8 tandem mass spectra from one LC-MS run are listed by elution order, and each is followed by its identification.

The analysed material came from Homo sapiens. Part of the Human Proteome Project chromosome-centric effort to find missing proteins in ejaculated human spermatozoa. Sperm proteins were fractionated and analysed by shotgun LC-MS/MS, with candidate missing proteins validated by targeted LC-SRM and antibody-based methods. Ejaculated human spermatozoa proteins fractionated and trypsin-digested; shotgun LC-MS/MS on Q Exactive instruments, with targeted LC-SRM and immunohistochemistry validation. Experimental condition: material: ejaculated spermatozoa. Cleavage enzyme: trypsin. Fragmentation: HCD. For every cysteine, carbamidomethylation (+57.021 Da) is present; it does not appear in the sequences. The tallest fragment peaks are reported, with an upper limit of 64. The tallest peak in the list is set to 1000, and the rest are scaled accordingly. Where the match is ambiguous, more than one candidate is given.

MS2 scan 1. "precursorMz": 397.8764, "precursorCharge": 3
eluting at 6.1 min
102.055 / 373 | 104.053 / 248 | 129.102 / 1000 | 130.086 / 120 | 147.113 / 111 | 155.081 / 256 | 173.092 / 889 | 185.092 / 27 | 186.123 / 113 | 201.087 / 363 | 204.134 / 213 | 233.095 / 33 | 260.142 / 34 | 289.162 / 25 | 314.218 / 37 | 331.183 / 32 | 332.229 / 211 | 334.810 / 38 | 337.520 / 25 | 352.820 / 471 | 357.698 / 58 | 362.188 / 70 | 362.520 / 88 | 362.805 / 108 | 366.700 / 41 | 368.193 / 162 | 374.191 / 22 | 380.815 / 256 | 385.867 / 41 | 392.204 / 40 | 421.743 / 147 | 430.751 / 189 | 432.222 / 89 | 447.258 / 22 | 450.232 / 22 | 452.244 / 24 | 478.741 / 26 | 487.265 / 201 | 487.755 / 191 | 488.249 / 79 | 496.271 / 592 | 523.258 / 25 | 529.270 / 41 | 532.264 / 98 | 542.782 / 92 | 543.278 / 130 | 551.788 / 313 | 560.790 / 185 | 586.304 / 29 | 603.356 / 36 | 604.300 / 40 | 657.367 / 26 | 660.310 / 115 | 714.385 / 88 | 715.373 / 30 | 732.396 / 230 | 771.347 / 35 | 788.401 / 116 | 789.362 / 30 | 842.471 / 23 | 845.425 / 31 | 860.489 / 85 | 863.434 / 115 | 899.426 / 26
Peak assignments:
102.055	imm(E)
104.053	imm(M)
129.102	y1-H2O
130.086	y1-NH3
147.113	y1
173.092	a2
186.123	y2-H2O
201.087	b2
204.134	y2
260.142	MK internal
314.218	y3-H2O
331.183	y8^3+
332.229	y3
357.698	y6-H2O^2+
366.700	y6^2+
392.204	p-NH3^3+
421.743	y7-H2O^2+
430.751	y7^2+
447.258	y4
487.265	y8-H2O^2+
487.755	y8-NH3^2+
496.271	y8^2+
523.258	b9^2+
529.270	KERD internal
551.788	y9-H2O^2+
560.790	y9^2+
603.356	y5
714.385	y6-H2O
715.373	y6-NH3
732.396	y6
860.489	y7
Matches: {"AEMKERDKGK": "confident"}

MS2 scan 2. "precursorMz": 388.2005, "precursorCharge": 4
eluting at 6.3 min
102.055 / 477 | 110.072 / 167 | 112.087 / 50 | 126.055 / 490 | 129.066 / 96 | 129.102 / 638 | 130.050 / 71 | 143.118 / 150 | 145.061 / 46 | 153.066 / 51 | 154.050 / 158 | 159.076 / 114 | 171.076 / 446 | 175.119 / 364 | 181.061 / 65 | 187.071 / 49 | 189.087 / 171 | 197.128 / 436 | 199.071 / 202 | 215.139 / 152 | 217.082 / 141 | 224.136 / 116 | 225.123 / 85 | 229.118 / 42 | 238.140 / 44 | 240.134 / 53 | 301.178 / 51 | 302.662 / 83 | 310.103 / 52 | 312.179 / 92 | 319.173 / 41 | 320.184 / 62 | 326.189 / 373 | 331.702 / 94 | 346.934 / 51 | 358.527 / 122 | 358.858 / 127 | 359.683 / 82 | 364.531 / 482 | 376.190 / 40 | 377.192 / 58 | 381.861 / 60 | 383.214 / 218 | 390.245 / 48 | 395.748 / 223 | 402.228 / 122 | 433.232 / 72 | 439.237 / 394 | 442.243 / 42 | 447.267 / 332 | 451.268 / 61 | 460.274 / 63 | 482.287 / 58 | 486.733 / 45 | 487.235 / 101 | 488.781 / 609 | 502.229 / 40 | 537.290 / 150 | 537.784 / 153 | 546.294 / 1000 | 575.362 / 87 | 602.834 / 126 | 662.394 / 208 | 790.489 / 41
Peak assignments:
102.055	a1
112.087	imm(R-NH3)
145.061	GS internal
159.076	GE-CO internal
175.119	y1
187.071	GE internal
189.087	a2
199.071	b2-H2O
217.082	b2
224.136	y4^2+
229.118	IN[+0.9840] internal
326.189	y9^3+
331.702	y6^2+
364.531	y10^3+
390.245	y3
395.748	y7^2+
402.228	y11^3+
447.267	y4
451.268	y8-H2O^2+
460.274	y8^2+
488.781	y9^2+
537.290	y10-H2O^2+
537.784	y10-NH3^2+
546.294	y10^2+
575.362	y5
602.834	y11^2+
662.394	y6
790.489	y7
Matches: {"ESEIN[+0.9840]GEKSKGSKR": "confident"}

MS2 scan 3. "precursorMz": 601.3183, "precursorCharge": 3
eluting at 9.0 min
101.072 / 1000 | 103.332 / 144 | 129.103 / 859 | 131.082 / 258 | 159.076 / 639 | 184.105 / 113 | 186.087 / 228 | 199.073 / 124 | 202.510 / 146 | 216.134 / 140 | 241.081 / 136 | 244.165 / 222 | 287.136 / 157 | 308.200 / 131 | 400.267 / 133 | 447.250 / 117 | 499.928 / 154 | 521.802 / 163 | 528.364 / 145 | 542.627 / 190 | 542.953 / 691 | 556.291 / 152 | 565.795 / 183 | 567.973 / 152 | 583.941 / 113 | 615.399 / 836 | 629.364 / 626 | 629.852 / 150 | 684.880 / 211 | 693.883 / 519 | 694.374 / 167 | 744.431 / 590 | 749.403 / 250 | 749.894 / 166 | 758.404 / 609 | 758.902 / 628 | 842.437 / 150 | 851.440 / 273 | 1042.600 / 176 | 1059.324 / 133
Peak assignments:
101.072	imm(Q)
129.103	y1-H2O
131.082	a2
159.076	b2
186.087	GQ internal
216.134	SK internal
244.165	y2
287.136	b3
308.200	y5^2+
400.267	y3
521.802	y9^2+
528.364	y4
615.399	y5
629.364	y11^2+
684.880	y12-H2O^2+
693.883	y12^2+
744.431	y6
749.403	y13-H2O^2+
749.894	y13-NH3^2+
758.404	y13^2+
758.902	y13^2+ 13C
842.437	y15-NH3^2+
1042.600	y9
Matches: {"TGQEESKANIESKRPK": "confident"}

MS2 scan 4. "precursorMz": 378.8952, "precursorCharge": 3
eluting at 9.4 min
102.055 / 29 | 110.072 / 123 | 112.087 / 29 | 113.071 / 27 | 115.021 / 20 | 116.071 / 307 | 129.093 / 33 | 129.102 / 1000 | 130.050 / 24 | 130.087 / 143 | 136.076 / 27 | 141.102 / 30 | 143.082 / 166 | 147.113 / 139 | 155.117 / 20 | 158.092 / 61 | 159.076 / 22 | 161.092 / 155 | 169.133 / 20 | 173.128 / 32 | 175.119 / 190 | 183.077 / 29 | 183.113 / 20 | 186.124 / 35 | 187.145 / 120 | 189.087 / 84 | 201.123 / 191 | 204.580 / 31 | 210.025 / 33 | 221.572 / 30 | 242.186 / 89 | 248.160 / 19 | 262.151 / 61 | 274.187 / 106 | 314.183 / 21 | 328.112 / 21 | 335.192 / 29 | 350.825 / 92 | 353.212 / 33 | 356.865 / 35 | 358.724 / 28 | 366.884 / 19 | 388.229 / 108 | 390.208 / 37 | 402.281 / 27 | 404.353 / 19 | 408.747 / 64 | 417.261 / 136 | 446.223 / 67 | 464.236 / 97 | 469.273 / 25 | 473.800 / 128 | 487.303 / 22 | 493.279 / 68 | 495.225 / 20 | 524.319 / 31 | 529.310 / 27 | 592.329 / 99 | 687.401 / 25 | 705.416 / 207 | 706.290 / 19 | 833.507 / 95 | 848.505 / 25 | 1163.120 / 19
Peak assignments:
102.055	imm(E)
116.071	y2-NH3^2+
129.102	y1-H2O
130.087	y1-NH3
147.113	y1
161.092	a2
189.087	b2
248.160	y2
335.192	y3
353.212	y6^2+
408.747	y7-NH3^2+
417.261	y7^2+
446.223	y4-H2O
464.236	y4
473.800	y8^2+
524.319	y9^2+
592.329	y5
687.401	y6-H2O
705.416	y6
833.507	y7
Matches: {"STLKIKESTK": "confident"}

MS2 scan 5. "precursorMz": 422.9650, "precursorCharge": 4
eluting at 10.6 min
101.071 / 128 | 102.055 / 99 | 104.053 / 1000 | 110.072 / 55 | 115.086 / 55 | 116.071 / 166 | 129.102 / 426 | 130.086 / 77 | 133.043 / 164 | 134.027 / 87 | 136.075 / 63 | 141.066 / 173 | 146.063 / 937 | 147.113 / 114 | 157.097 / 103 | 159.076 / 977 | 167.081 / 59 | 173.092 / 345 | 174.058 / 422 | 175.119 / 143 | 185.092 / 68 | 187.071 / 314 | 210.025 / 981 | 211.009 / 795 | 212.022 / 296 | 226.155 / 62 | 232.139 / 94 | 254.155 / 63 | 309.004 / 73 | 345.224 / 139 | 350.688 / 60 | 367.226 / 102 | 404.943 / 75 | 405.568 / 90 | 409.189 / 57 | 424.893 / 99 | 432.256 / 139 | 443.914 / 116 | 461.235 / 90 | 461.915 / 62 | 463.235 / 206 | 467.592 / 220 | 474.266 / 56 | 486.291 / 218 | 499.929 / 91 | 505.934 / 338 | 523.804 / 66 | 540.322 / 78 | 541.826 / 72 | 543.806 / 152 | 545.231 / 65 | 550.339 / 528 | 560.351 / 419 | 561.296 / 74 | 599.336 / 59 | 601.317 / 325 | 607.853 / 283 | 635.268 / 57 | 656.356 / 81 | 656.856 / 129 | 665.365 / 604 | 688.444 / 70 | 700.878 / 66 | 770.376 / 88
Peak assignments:
104.053	imm(M)
129.102	y1-H2O
130.086	y1-NH3
146.063	a1
147.113	y1
159.076	DA-CO internal
174.058	b1
187.071	DA internal
226.155	PK internal
367.226	y10^3+
405.568	y11^3+
443.914	y12^3+
467.592	y13^3+
505.934	y14^3+
541.826	y10-NH3^2+
550.339	y10^2+
560.351	y5
599.336	y11-NH3^2+
607.853	y11^2+
656.356	y12-H2O^2+
656.856	y12-NH3^2+
665.365	y12^2+
688.444	y6
700.878	y13^2+
Matches: {"[+42.0106]-MDADDSRAPKGSLRK": "confident"}

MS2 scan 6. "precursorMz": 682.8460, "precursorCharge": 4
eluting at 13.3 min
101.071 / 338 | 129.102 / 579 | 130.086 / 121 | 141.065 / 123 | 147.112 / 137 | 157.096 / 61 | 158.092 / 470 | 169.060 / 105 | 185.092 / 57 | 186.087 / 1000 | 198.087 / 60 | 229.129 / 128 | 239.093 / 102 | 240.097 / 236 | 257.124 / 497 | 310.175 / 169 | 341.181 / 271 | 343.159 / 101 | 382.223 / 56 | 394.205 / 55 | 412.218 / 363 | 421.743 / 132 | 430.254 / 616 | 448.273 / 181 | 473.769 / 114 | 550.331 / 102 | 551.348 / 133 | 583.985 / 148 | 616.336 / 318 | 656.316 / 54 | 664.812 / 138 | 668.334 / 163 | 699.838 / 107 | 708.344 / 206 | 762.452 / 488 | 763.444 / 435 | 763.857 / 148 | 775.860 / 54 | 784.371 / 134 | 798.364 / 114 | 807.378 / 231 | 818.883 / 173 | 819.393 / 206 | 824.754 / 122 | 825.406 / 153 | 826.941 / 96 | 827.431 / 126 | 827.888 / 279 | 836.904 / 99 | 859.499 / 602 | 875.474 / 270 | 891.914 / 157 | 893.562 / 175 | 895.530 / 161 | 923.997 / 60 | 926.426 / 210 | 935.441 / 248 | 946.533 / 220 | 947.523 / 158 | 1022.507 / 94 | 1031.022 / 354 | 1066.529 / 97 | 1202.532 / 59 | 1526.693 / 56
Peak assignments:
101.071	imm(Q)
129.102	y1-H2O
130.086	y1-NH3
147.112	y1
157.096	SP-CO internal
158.092	a2
169.060	b2-NH3
185.092	SP internal
186.087	b2
229.129	a3
240.097	b3-NH3
257.124	b3
310.175	y2
341.181	PDK internal
412.218	APDK internal
421.743	y7-NH3^2+
430.254	y7^2+
473.769	y8^2+
550.331	PPNLK internal
551.348	y4
656.316	b21^3+
668.334	b7
762.452	y6
775.860	b17-NH3^2+
784.371	b17^2+
818.883	b18-H2O^2+
819.393	b18-NH3^2+
824.754	y24^3+
827.888	b18^2+
859.499	y7
891.914	b19^2+
926.426	b20-H2O^2+
935.441	b20^2+
946.533	y8
1022.507	y20-NH3^2+
1031.022	y20^2+
1066.529	y21^2+
Matches: {"NAAPDKAPGSGDRVSGSSQSPPNLKYK": "probable"}

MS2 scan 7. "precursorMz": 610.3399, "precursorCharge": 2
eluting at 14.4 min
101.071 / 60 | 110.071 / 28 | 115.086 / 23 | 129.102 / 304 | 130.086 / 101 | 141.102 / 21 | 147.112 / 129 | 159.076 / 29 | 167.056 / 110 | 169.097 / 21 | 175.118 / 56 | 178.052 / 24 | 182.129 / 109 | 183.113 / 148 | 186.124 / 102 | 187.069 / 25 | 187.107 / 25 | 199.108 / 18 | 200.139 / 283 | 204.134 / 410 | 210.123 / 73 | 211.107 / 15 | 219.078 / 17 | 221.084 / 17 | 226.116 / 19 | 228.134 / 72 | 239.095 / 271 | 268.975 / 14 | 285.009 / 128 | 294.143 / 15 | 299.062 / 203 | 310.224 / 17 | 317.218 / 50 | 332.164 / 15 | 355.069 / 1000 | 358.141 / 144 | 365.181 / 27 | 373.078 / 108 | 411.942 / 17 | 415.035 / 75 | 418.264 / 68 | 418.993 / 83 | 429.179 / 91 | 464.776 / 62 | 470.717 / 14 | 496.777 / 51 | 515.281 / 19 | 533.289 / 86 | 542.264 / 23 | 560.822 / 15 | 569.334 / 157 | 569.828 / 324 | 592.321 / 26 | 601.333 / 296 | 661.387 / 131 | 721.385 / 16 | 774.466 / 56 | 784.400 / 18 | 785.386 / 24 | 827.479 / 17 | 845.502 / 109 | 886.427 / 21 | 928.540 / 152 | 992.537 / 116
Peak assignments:
101.071	a1
129.102	y1-H2O
130.086	y1-NH3
147.112	y1
186.124	y2-H2O
187.107	y2-NH3
200.139	a2
204.134	y2
210.123	b2-H2O
211.107	b2-NH3
228.134	b2
317.218	y3
332.164	M[+15.9949]AL internal
358.141	b3-NH3
418.264	y4
429.179	b4-NH3
464.776	y9-CH4SO^2+
496.777	y9^2+
515.281	y5-H2O
533.289	y5
542.264	b5-NH3
601.333	p-H2O^2+
661.387	y6
774.466	y7
784.400	b7-H2O
785.386	b7-NH3
845.502	y8
886.427	b8-NH3
928.540	y9-CH4SO
992.537	y9
Matches: {"QVM[+15.9949]ALKDTIGK": "confident"}

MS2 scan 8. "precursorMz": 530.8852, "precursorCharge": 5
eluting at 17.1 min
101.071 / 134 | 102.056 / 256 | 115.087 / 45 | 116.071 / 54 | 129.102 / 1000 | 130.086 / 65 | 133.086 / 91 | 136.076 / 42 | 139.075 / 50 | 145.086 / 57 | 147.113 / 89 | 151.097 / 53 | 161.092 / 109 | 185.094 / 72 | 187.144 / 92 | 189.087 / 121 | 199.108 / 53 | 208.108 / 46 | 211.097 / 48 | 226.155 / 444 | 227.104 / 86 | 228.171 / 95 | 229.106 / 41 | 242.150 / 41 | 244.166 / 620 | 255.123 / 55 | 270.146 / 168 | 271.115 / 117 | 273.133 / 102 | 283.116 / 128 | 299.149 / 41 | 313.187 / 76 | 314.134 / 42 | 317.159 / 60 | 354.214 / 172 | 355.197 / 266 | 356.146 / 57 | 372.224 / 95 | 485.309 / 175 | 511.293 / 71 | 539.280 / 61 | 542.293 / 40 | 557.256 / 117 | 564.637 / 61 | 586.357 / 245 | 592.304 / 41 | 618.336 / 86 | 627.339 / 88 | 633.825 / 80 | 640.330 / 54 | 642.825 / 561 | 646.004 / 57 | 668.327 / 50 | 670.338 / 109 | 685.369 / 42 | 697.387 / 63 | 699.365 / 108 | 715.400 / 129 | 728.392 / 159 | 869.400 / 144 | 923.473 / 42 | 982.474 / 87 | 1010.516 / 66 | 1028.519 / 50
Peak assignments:
101.071	imm(Q)
102.056	imm(E)
129.102	y1-H2O
130.086	y1-NH3
147.113	y1
161.092	a2
189.087	b2
199.108	PE-CO internal
226.155	y2-H2O
227.104	PE internal
228.171	VK internal
242.150	IQ internal
244.166	y2
270.146	b3-H2O
313.187	KPS internal
314.134	SPE internal
354.214	y3-H2O
355.197	y3-NH3
356.146	PEE internal
372.224	y3
485.309	y4
539.280	PKSPE internal
557.256	PKESD internal
586.357	y5
618.336	y11-H2O^2+
627.339	y11^2+
633.825	b12-H2O^2+
642.825	b12^2+
646.004	b18^3+
668.327	PKSPEE internal
670.338	PKESDI internal
697.387	y6-H2O
699.365	b13^2+
715.400	y6
728.392	b7
1010.516	y9-H2O
1028.519	y9
Matches: {"TSVKPSQPKESDIPKSPEETIQPK": "probable"}